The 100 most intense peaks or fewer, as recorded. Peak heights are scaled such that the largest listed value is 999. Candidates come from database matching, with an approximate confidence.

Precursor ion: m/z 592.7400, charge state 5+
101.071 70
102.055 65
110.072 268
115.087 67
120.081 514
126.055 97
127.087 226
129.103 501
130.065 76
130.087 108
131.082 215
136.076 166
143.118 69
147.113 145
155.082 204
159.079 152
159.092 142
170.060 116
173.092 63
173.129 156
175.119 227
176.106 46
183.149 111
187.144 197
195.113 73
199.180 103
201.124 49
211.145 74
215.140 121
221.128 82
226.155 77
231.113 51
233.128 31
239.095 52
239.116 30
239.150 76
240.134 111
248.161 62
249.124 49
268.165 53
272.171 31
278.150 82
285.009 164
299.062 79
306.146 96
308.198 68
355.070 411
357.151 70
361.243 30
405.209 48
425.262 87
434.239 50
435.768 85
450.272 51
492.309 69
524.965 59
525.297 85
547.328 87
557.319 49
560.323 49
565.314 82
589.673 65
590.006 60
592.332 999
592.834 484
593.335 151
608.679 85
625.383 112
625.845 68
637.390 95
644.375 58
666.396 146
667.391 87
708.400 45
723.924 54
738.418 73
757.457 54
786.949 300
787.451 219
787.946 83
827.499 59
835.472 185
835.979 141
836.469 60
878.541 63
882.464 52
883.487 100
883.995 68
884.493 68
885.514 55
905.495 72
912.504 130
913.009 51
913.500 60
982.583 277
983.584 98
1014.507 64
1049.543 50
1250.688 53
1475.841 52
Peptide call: Q(deam)KPLPPLFTLGPPPPKPNRPPNVDLTK (prob. 75%) or QKPLPPLFTLGPPPPKPNRPPNVDLTK via the M+1 peak (prob. 15%)
A deamidated peptide is hard to tell from a heavier isotope of the unmodified one.
Species: Homo sapiens
Explained peaks under the best match:
* 147.11 = y1
* 248.16 = y2
* 361.24 = y3
* 883.49 = y8
* 1250.69 = y11
* 625.85 = y11^2
* 1475.84 = y13
* 738.42 = y13^2
* 786.95 = y14^2
* 524.97 = y14^3
* 835.47 = y15^2
* 557.32 = y15^3
* 589.67 = y16^3
* 912.50 = y17^2
* 608.68 = y17^3
* 129.10 = y1-H2O
* 130.09 = y1-NH3
* 240.13 = b2-H2O
* 450.27 = b4-H2O
* 547.33 = b5-H2O
* 644.38 = b6-H2O
* 757.46 = b7-H2O
* 560.32 = b10-NH3^2
* 102.06 = a1
* 268.17 = int(LGP)
* 308.20 = int(PLP)
* 120.08 = imm(F)
* 525.30 = y14^3 isotope
* 590.01 = y16^3 isotope
* 787.45 = y14^2 isotope
* 787.95 = y14^2 2nd isotope
* 835.98 = y15^2 isotope
* 884.49 = y8 isotope
* 913.01 = y17^2 isotope

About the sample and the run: This one is from Homo sapiens. Sample details: material: peripheral blood mononuclear cells; treatment: inflammatory stimulation; extract: cytoplasmic protein fraction; method: Q Exactive, shotgun LC-MS/MS. The digestion used trypsin. Fragmentation type: HCD.